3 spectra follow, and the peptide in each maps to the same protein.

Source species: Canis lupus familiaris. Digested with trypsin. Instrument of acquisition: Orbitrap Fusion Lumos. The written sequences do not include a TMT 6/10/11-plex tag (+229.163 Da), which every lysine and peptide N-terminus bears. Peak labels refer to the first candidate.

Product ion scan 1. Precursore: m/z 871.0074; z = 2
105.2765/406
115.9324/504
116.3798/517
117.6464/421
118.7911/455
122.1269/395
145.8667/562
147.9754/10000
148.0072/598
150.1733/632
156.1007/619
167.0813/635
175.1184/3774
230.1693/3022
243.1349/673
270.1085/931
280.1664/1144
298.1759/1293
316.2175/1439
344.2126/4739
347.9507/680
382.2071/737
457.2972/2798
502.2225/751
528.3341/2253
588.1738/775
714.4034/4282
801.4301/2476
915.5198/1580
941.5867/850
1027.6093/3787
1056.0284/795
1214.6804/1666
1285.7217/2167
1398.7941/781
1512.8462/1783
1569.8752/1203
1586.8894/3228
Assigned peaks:
175.12,y1
344.21,b1
457.30,b2
528.33,b3
714.40,b5
801.43,b6
316.22,a1
280.17,internal LPS-H2O
298.18,internal LPS
230.17,cleaved tag
Leading candidate: NLAADSLLPSLLER (almost certain)

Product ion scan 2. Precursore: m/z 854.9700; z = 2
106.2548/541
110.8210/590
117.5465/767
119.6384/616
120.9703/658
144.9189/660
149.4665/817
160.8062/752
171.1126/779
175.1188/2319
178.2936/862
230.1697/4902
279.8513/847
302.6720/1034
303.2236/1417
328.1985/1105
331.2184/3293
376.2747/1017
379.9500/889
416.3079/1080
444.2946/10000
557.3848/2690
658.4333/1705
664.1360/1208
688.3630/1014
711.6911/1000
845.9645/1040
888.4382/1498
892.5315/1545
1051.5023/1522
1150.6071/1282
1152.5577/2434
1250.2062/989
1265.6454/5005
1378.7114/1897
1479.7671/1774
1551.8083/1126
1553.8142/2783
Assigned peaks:
175.12,y1
688.36,y6
888.44,y8
1051.50,y9
1152.56,y10
1378.71,y12
331.22,b1
444.29,b2
557.38,b3
658.43,b4
892.53,b6
1150.61,b8
1265.65,b9
328.20,y3-NH3
303.22,a1
416.31,a2
845.96,p-H2O^2+
171.11,internal GL
230.17,cleaved tag
Leading candidate: TILTYAEEDVGLR (almost certain)

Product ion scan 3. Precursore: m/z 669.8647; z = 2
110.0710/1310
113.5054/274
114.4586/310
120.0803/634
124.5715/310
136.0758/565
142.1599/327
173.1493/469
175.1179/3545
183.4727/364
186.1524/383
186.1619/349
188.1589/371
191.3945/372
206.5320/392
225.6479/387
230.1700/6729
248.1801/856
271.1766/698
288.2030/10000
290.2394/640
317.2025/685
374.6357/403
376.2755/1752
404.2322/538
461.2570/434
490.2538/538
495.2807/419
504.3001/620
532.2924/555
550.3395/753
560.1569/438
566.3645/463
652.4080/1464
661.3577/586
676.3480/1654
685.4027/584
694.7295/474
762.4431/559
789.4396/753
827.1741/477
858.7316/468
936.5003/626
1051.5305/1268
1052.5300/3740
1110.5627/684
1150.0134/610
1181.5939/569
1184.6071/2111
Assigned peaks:
175.12,y1
288.20,y2
317.20,b1
404.23,b2
461.26,b3
532.29,b4
676.35,b6
789.44,b7
936.50,b8
1051.53,b9
271.18,y2-NH3
504.30,a4
661.36,p-NH3^2+
120.08,F immonium
230.17,cleaved tag
Leading candidate: SSGASGIFDLR (almost certain)

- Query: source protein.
  Dedicator of cytokinesis 6 (DOCK6, A0A8I3P0W4).